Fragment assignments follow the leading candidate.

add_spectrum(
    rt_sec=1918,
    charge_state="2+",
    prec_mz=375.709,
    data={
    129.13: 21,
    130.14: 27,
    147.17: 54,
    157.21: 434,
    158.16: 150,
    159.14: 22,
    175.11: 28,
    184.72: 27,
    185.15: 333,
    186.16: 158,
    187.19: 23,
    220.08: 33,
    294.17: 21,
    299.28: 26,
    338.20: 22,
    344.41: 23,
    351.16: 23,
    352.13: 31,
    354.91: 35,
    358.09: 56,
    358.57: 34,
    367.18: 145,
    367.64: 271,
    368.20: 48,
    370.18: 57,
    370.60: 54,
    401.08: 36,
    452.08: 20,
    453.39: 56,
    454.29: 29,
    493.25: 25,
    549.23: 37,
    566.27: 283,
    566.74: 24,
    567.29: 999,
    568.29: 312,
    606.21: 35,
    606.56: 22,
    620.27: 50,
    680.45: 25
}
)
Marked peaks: 147.17 (y1+), 294.17 (y2+), 351.16 (y3+), 566.27 (y5+), 185.15 (b2+), 299.28 (b3+), 129.13 (y1-H2O+), 130.14 (y1-NH3+), 549.23 (y5-NH3+), 157.21 (a2+), 367.64 (prec-NH3++)
Potential peptides:
1. ALNTGFK [99%]
PTMs: none
Formula: C34H55N9O10
Monoisotopic mass: 749.4072 Da
Bond coverage: 5 of 6
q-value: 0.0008
Source protein: FMN hydroxy acid dehydrogenase domain-containing protein (AB1Y20_012453, A0AB34ILC0)
Location: 393-399
Protein's organism: Prymnesium parvum
Precursor neutral mass: 749.403 Da
Order not shown by the fragments: A1-L2

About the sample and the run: The sample was obtained from Prymnesium parvum. The sample: strain: 12B1; material: lyophilized cell pellet; extract: tryptic peptides (urea/SDS lysate). Digestion protease: trypsin. MS2 spectra: CID, acquired on Orbitrap Fusion. The fragment scans are low resolution (about ±0.5 m/z).